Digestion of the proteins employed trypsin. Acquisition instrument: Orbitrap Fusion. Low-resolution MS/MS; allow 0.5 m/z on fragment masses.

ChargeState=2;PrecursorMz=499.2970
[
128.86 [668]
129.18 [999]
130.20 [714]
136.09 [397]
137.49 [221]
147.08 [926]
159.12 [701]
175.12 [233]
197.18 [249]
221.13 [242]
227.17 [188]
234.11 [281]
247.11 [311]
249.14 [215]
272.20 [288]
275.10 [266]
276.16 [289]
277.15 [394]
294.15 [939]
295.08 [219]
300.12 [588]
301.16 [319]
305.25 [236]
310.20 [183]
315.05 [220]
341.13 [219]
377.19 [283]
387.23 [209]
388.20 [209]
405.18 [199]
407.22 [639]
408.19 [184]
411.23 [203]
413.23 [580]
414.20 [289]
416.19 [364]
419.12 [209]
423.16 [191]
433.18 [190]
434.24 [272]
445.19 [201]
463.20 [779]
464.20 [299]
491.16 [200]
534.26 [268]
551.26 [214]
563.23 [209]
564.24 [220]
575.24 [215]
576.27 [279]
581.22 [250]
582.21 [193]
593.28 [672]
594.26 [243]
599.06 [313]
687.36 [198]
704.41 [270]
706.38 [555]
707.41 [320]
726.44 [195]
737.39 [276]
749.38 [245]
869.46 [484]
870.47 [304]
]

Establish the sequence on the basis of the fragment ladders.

The 2+ precursor ion, m/z 499.2970, has neutral mass 996.579 Da.

Reading from the C-terminal end, the y series starts at water plus a proton (19.018):
y1 147.08: +128.06 = K/Q
y2 294.15: +147.07 = F
y3 407.22: +113.07 = L/I
y4 593.28: +186.06 = W
y5 706.38: +113.10 = L/I
y6 869.46: +163.08 = Y
Between the last y ion and the whole peptide (MH+): 128.13 = K/Q

b ladder, starting at 1.007 for a proton, read from the N-terminus:
b? 405.18: +404.17 = a gap, not read here
b? 704.41: +299.23 = a gap (could be L/I + W, in either order)
Last b ion to whole peptide (MH+, less water): 275.17 = a gap (could be C(+57.02) + D, or F + K/Q, or K/Q + M(+15.99), in either order)

The match is KYIWLFK (calculated mass 996.580 Da). The masses do not tell L from I or K from Q, so that choice is not read from the ladders.

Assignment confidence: 0.99
Marked peaks: imm(Y) = 136.09, y1 = 147.08, imm(W) = 159.12, b2-NH3 = 275.10, y2-H2O = 276.16, y2 = 294.15, a3 = 377.19, b3-H2O = 387.23, b3 = 405.18, y3 = 407.22, y3 iso1 = 408.19, y4-NH3 = 576.27, y4 = 593.28, y4 iso1 = 594.26, b5-NH3 = 687.36, b5 = 704.41, y5 = 706.38, y5 iso1 = 707.41, y6 = 869.46, y6 iso1 = 870.47